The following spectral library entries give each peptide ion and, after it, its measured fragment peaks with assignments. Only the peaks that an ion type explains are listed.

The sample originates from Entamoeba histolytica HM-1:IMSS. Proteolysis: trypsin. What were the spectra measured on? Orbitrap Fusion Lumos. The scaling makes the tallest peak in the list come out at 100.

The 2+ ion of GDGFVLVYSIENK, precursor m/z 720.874
<peaks>
(173.056 | 18) <b2>;
(230.077 | 31) <b3>;
(261.156 | 44) <y2>;
(304.165 | 21) <int. GFV>;
(320.124 | 16) <int. DGF>;
(349.151 | 60) <a4>;
(357.175 | 17) <int. IEN>;
(359.136 | 14) <b4-H2O>;
(372.188 | 24) <y3-H2O>;
(377.146 | 31) <b4>;
(390.199 | 29) <y3>;
(448.219 | 29) <a5>;
(476.214 | 18) <b5>;
(503.283 | 16) <y4>;
(590.314 | 40) <y5>;
(753.377 | 87) <y6>;
(852.445 | 71) <y7>;
(965.529 | 100) <y8>;
(1064.598 | 42) <y9>
</peaks>
ID confidence: confident

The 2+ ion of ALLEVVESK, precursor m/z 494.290
<peaks>
(129.102 | 11) <y1-H2O>;
(130.086 | 3) <y1-NH3>;
(147.113 | 10) <y1>;
(157.133 | 100) <a2>;
(171.149 | 3) <int. VV-CO>;
(185.128 | 53) <b2>;
(199.145 | 4) <int. VV>;
(199.181 | 8) <int. LL-CO>;
(201.124 | 3) <int. EV-CO>;
(215.139 | 16) <int. LE-CO>;
(216.133 | 4) <y2-H2O>;
(227.176 | 3) <int. LL>;
(229.118 | 10) <int. EV>;
(234.145 | 31) <y2>;
(243.134 | 25) <int. LE>;
(298.213 | 4) <b3>;
(310.176 | 3) <int. EVV-H2O>;
(328.188 | 3) <int. EVV>;
(342.202 | 15) <int. LEV>;
(345.177 | 16) <y3-H2O>;
(363.188 | 17) <y3>;
(427.256 | 2) <b4>;
(441.271 | 3) <int. LEVV>;
(457.231 | 3) <int. EVVE>;
(462.256 | 22) <y4>;
(561.324 | 38) <y5>;
(672.354 | 9) <y6-H2O>;
(690.366 | 48) <y6>;
(785.439 | 3) <y7-H2O>;
(803.450 | 53) <y7>
</peaks>
ID confidence: confident

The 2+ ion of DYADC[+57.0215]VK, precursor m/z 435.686
<peaks>
(129.102 | 10) <y1-H2O>;
(130.086 | 4) <y1-NH3>;
(133.043 | 5) <imm. C(cam)>;
(136.076 | 28) <imm. Y>;
(147.113 | 11) <y1>;
(187.071 | 2) <int. AD>;
(232.111 | 3) <int. C[+57.0215]V-CO>;
(246.181 | 7) <y2>;
(251.103 | 100) <a2>;
(260.106 | 2) <int. C[+57.0215]V>;
(261.087 | 4) <b2-H2O>;
(276.066 | 4) <int. DC[+57.0215]>;
(279.097 | 7) <b2>;
(347.102 | 18) <int. ADC[+57.0215]>;
(350.135 | 2) <b3>;
(406.212 | 13) <y3>;
(446.171 | 2) <int. ADC[+57.0215]V>;
(521.238 | 17) <y4>;
(592.275 | 56) <y5>
</peaks>
ID confidence: confident

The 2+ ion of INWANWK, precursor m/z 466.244
<peaks>
(129.102 | 25) <y1-H2O>;
(130.086 | 15) <y1-NH3>;
(147.113 | 30) <y1>;
(159.092 | 66) <imm. W>;
(200.140 | 22) <a2>;
(211.108 | 34) <b2-NH3>;
(228.134 | 48) <b2>;
(258.124 | 7) <int. WA>;
(273.135 | 32) <int. NW-CO>;
(301.130 | 32) <int. NW>;
(316.166 | 5) <y2-NH3>;
(333.192 | 50) <y2>;
(344.168 | 6) <y5-NH3++>;
(372.167 | 45) <int. NWA>;
(401.189 | 6) <y6-NH3++>;
(430.209 | 18) <y3-NH3>;
(447.235 | 57) <y3>;
(457.731 | 6) <prec-NH3++>;
(486.210 | 12) <int. NWAN>;
(501.245 | 8) <y4-NH3>;
(518.272 | 84) <y4>;
(558.245 | 6) <int. WANW>;
(687.324 | 7) <y5-NH3>;
(704.350 | 100) <y5>;
(801.367 | 53) <y6-NH3>;
(818.394 | 91) <y6>
</peaks>
ID confidence: confident

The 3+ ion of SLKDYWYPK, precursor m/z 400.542
<peaks>
(129.102 | 94) <y1-H2O>;
(130.086 | 39) <y1-NH3>;
(136.076 | 100) <imm. Y>;
(147.113 | 71) <y1>;
(159.092 | 69) <imm. W>;
(173.128 | 78) <a2>;
(201.123 | 13) <b2>;
(226.155 | 16) <y2-H2O>;
(233.128 | 6) <int. YP-CO>;
(242.186 | 6) <int. LK>;
(244.131 | 8) <int. KD>;
(244.166 | 94) <y2>;
(261.124 | 5) <int. YP>;
(288.644 | 5) <y4-NH3++>;
(350.149 | 5) <int. YW>;
(407.192 | 8) <int. KDY>;
(407.228 | 31) <y3>;
(444.248 | 13) <b4>;
(465.177 | 7) <int. DYW>;
(491.736 | 5) <y7-NH3++>;
(500.251 | 7) <y7++>;
(579.314 | 6) <a5>;
(607.309 | 15) <b5>;
(793.387 | 6) <b6>;
(871.394 | 9) <y6>
</peaks>
ID confidence: confident